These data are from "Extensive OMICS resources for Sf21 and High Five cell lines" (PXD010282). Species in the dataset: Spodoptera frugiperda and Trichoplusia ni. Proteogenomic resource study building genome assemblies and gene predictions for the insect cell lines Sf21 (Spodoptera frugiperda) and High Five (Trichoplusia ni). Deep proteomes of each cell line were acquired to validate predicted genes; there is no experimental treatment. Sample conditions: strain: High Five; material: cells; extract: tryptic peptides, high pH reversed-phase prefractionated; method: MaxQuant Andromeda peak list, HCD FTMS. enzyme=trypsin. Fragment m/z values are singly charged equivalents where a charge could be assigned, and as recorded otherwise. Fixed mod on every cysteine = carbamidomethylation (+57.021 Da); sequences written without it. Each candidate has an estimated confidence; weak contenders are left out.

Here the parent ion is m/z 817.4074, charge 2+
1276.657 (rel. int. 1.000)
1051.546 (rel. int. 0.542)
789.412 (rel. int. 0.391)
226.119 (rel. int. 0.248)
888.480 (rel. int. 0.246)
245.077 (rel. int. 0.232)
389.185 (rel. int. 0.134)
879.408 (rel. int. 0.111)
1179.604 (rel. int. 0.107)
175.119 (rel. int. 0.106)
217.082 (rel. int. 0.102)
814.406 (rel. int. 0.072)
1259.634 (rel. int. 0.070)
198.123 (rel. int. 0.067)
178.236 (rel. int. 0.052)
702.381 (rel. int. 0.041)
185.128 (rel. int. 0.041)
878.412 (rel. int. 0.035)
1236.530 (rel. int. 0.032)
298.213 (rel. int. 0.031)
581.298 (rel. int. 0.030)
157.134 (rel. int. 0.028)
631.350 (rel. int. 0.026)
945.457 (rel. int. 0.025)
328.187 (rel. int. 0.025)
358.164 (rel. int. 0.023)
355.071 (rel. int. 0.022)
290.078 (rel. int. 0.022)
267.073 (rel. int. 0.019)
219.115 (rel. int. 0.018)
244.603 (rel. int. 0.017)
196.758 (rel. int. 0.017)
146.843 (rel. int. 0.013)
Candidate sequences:
  DEIPQYVSAEVIDR (99%)
Mods: none
Molecular formula: C71H112N18O26
Intensity explained: 85%
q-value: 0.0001
Protein match: UPF0389 protein CG9231-like (LOC113500740, A0A7E5W9R4)
Position in protein: 64-77
Taxon: Trichoplusia ni
Observed mass: 1632.800 Da
Order taken from the database: D1-E2, A9-D13
Assignments: 175.119 y_1, 198.123 PQ-28 internal, 217.082 a_2, 226.119 PQ internal, 245.077 b_2, 328.187 VID internal, 358.164 b_3, 389.185 PQY internal, 581.298 y_10-18(2+), 702.381 y_6, 789.412 y_7, 888.480 y_8, 1051.546 y_9, 1179.604 y_10, 1259.634 y_11-17, 1276.657 y_11